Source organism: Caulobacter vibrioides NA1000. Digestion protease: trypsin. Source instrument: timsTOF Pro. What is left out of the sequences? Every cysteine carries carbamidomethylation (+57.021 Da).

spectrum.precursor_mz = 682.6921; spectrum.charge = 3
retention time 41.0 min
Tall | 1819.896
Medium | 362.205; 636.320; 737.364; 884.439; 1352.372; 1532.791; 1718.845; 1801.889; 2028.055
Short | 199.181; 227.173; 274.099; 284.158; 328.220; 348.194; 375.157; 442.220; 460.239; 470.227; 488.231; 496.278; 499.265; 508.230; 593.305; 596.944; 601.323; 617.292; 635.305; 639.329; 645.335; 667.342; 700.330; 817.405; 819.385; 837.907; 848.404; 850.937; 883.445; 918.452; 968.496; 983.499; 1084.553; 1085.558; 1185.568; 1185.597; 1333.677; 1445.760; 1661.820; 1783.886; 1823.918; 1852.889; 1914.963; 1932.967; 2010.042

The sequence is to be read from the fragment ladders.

With a charge of 3+, the precursor at m/z 682.6921 amounts to 2045.054 Da as a neutral molecule.

y series, reading in from the C-terminus, initial value water plus a proton (19.018):
y ion 362.205: +343.187 = an open gap
y ion 499.265: +137.060 = H
y ion 636.320: +137.055 = H
y ion 737.364: +101.044 = T
y ion 884.439: +147.075 = F
y ion 983.499: +99.060 = V
y ion 1084.553: +101.054 = T
y ion 1185.597: +101.044 = T
y ion 1445.760: +260.163 = a gap, perhaps F + L/I
y ion 1532.791: +87.031 = S
y ion 1661.820: +129.029 = E
y ion 1718.845: +57.025 = G
y ion 1819.896: +101.051 = T
y ion 1932.967: +113.071 = L/I
Remaining mass between the last y ion and MH+: 113.09 = L/I

b series, N-terminal residue first, counted from a proton (1.007):
b2 227.173: +226.166 = tentatively L/I + L/I
b3 328.220: +101.047 = T
b ion 601.323: +273.103 = a gap, perhaps C(+57.02) + L/I, or S + W

Sequence with mass gaps: LLTGES[260.163]TTVFTHH[343.187]. Any L could be I.

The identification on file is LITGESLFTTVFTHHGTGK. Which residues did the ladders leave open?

Gap 260.163 -> LF (260.152)
Gap 343.187 -> GTGK (343.186)
Total: 2045.058 Da calculated, 2045.054 Da from the precursor.

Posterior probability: 99%
Assigned peaks:
362.205 → y4+
499.265 → y5+
636.320 → y6+
737.364 → y7+
884.439 → y8+
983.499 → y9+
1084.553 → y10+
1185.597 → y11+
593.305 → y11++
1445.760 → y13+
1532.791 → y14+
1661.820 → y15+
1718.845 → y16+
1819.896 → y17+
1932.967 → y18+
227.173 → b2+
328.220 → b3+
601.323 → b6+
850.937 → y16-H2O++
1801.889 → y17-H2O+
1914.963 → y18-H2O+
496.278 → b5-H2O+
199.181 → a2+
348.194 → internal SLF